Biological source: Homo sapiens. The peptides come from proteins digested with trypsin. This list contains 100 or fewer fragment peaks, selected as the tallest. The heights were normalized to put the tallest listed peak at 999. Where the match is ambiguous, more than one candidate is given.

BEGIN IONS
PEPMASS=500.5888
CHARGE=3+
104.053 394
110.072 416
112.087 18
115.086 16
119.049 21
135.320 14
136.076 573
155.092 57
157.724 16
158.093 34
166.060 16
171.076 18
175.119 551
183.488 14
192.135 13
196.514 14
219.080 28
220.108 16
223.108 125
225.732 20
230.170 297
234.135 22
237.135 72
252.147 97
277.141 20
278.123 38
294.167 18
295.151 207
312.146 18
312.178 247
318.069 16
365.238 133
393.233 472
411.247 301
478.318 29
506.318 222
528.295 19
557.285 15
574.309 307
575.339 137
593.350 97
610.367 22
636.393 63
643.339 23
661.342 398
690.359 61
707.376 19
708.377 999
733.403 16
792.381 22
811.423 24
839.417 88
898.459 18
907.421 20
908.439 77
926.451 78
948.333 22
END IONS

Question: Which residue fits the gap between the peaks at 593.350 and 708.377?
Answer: A residue mass of 115.027, that of aspartate (D), matches the observed gap of 115.027.

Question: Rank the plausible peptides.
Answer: [+229.1629]-YLSDMSYVHR
Estimated confidence: secure, 99%
Runners-up: none found

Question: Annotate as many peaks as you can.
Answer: 708.377: b4, 136.076: imm Y, 175.119: y1, 393.233: b1, 110.072: imm H, 661.342: y5, 104.053: imm M, 574.309: y4, 411.247: y3, 230.170: tag ion, 312.178: y2, 506.318: b2, 295.151: y2-NH3, 575.339: b3-H2O, 365.238: a1, 593.350: b3, 839.417: b5, 926.451: b6, 908.439: b6-H2O, 237.135: int VH, 690.359: b4-H2O, 158.093: y1-NH3, 478.318: a2, 219.080: int MS, 811.423: a5, 792.381: y6, 898.459: a6, 294.167: y2-H2O, 112.087: imm R-NH3, 557.285: y4-NH3

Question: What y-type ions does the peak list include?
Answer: y1, y2, y3, y4, y5 and y6.

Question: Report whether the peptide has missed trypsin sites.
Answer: The peptide contains none.

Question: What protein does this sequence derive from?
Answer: Ephrin type-A receptor 4 (EPHA4, P54764), residues 736 to 745.